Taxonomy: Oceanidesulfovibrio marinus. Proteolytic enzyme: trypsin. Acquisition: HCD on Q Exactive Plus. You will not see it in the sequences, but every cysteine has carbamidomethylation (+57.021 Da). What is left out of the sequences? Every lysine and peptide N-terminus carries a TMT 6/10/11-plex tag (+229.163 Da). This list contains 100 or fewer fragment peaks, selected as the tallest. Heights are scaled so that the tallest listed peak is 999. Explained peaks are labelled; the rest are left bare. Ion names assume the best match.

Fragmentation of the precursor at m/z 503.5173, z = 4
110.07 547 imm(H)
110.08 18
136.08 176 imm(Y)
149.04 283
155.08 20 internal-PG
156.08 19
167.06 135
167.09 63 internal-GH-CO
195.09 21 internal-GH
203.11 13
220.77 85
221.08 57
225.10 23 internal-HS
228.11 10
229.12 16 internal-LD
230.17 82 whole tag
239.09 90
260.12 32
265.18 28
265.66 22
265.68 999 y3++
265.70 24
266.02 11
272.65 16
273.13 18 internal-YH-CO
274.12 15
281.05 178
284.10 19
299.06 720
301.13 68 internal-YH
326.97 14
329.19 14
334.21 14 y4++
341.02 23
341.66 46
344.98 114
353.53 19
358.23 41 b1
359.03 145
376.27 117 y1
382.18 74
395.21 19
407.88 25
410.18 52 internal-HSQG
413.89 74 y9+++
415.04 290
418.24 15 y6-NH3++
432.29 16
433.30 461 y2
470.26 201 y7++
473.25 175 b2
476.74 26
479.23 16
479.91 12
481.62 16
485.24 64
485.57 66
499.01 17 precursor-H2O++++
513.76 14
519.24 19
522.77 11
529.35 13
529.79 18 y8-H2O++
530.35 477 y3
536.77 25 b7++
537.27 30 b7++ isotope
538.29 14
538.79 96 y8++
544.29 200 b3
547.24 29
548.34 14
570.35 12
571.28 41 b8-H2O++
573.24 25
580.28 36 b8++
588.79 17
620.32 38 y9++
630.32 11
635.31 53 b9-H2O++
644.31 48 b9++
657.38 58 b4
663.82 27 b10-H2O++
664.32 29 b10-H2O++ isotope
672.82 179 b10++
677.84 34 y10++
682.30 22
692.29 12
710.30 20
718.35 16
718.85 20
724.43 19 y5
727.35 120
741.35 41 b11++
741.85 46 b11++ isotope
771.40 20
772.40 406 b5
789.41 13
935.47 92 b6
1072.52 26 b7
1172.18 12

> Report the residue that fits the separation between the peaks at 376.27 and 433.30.
That is a gap of 57.03, so it matches glycine (G) (residue mass 57.02).

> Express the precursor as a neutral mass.
From (m/z − 1.00728) × 4 we get 2010.040 Da.

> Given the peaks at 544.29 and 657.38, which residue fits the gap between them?
The peaks are 113.09 apart, matching leucine or isoleucine (L/I) with residue mass 113.08.

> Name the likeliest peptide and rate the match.
- QDALDYHSQGHPGK, 99%

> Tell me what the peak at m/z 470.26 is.
That's y7++ at m/z 470.26, in other words the last 7 residues (SQGHPGK), charge 2+.

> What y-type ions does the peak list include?
y1, y2, y3, y4, y5, y7, y8, y9 and y10.

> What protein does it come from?
Malate dehydrogenase (E8L03_13895, A0ABX6NIA6), residues 7 to 20; the same sequence is also encoded elsewhere (other genes: 1).

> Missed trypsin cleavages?
Count: 0.